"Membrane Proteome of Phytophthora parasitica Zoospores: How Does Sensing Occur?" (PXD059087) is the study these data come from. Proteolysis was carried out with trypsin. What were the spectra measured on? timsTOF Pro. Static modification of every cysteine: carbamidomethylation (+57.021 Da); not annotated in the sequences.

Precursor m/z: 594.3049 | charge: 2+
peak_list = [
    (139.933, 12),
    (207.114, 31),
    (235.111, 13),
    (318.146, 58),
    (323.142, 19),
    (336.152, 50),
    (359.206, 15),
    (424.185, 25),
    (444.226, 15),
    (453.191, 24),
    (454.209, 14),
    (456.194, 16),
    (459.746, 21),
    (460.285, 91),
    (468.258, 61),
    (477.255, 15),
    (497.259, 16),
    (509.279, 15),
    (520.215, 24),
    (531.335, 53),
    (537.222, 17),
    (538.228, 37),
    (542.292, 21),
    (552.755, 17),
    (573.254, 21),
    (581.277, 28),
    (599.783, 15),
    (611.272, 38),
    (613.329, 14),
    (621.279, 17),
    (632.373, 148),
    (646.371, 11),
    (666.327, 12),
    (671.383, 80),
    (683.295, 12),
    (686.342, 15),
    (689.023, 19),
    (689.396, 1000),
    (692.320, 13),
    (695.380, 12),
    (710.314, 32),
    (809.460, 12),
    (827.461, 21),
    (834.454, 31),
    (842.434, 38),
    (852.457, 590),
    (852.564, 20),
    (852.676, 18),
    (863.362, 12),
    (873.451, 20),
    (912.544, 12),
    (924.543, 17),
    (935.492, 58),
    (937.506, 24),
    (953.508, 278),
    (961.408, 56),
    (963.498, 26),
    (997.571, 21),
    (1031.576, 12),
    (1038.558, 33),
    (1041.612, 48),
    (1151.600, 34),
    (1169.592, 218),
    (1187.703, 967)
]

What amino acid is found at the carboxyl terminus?
It is arginine (R).

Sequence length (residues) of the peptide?
The peptide is 11 residues long.

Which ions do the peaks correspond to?
460.285: y4, 531.335: y5, 632.373: y6, 689.396: y7, 852.457: y8, 953.508: y9, 477.255: y9 2+, 235.111: b2, 336.152: b3, 671.383: y7-H2O, 834.454: y8-H2O, 935.492: y9-H2O, 468.258: y9-H2O 2+, 318.146: b3-H2O, 538.228: b5-H2O, 710.314: b7-H2O, 207.114: a2

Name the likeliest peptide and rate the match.
SFTYGTALATR (0.99)

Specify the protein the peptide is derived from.
1,3-beta-glucan synthase (L917_03499, W2LSR4), residues 370 to 380 (shared; other genes: 4).

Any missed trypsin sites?
The peptide contains none.